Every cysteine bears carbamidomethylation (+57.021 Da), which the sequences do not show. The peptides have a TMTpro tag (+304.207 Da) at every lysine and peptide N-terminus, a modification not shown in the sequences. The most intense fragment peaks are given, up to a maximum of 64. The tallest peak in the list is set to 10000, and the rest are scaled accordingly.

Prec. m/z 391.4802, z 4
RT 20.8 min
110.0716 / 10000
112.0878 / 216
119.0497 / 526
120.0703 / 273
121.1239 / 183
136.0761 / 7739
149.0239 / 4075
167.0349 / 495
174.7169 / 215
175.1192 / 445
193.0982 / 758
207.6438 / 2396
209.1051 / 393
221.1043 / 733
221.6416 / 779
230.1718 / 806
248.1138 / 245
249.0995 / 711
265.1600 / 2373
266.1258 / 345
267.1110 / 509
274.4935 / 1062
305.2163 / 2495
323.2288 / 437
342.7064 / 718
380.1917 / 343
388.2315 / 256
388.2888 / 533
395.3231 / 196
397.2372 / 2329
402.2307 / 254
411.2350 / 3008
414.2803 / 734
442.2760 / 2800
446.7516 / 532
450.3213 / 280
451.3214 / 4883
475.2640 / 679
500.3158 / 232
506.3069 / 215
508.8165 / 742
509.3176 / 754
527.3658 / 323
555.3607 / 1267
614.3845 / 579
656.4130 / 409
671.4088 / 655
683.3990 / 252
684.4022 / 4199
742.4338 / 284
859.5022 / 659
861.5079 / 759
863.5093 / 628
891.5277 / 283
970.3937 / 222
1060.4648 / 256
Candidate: HLEHAGYK
Est. probability: 99%
Other possibilities: none
Mods: only the fixed ones
Molecular formula: C59[13C]14H113N15[15N]4O18
Monoisotopic mass: 1561.8862 Da
Mass error: +3.5 ppm
Explained intensity: 66%
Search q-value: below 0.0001
From protein: Phosphomannomutase 2 (Pmm2, Q9Z2M7)
Residues: 191-198
Ions assigned:
  451.3214 y1
  614.3845 y2
  671.4088 y3
  442.2760 b1
  221.6416 b1 2+
  555.3607 b2
  684.4022 b3
  342.7064 b3 2+
  411.2350 b4 2+
  274.4935 b4 3+
  446.7516 b5 2+
  475.2640 b6 2+
  402.2307 b4-H2O 2+
  414.2803 a1
  527.3658 a2
  656.4130 a3
  209.1051 HA internal
  249.0995 EH-H2O internal
  266.1258 HAG internal
  267.1110 EH internal
  380.1917 LEH internal
  110.0716 imm H
  136.0761 imm Y
  305.2163 whole tag

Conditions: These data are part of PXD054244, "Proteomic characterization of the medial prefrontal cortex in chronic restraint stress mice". Material from Mus musculus was analysed. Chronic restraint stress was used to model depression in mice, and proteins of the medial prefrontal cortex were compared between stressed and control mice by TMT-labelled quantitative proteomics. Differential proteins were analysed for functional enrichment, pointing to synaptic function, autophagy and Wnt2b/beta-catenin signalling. Recorded for this sample: material: medial prefrontal cortex. The enzyme used for digestion was trypsin. Instrument = Orbitrap Fusion Lumos.